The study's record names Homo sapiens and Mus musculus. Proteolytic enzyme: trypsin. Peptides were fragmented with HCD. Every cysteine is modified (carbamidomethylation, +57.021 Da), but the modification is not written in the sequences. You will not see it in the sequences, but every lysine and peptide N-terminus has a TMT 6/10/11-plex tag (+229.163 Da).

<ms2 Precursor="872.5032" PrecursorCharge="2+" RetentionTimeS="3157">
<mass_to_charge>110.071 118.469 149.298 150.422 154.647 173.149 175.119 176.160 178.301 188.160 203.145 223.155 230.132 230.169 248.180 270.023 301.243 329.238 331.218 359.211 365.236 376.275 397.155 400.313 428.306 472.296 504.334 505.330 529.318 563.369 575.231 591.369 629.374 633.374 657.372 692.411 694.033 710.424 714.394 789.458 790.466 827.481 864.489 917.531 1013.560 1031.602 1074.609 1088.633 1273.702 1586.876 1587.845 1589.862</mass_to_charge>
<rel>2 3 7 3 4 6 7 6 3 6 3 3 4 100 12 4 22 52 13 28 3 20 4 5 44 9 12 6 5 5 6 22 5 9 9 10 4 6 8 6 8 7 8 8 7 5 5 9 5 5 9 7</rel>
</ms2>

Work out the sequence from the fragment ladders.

Since the precursor at m/z 872.5032 has charge 2+, its neutral mass is 1742.992 Da.

y-ion series, C-terminus onward, starting at 19.018 (water plus a proton):
y1 376.275: +357.257 = K(+229.16)
y2 504.334: +128.059 = Q
y3 633.374: +129.040 = E
y? 789.458: +156.084 = possibly R, or G + V
y? 917.531: +128.073 = Q
From the final y ion to the full peptide (MH+): 826.47 = a gap of unknown composition

b series, N-terminal residue first, counted from a proton (1.007):
b1 359.211: +358.204 = E with the terminal +229.16
b2 472.296: +113.085 = L/I
b3 529.318: +57.022 = G
b4 657.372: +128.054 = Q
b5 714.394: +57.022 = G
b6 827.481: +113.087 = L/I

Combined: ELGQGLQ<gap 156.084>EQK. These steps give only the mass of each gap. Any L could be I.

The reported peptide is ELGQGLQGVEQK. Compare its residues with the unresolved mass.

156.084 Da is GV, whose residues add up to 156.090.
The whole peptide comes to 1742.993 Da, against 1742.992 measured.

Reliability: very strong
Peak labels:
376.275  y1
504.334  y2
633.374  y3
789.458  y5
917.531  y6
359.211  b1
472.296  b2
529.318  b3
657.372  b4
714.394  b5
827.481  b6
331.218  a1
230.169  cleaved tag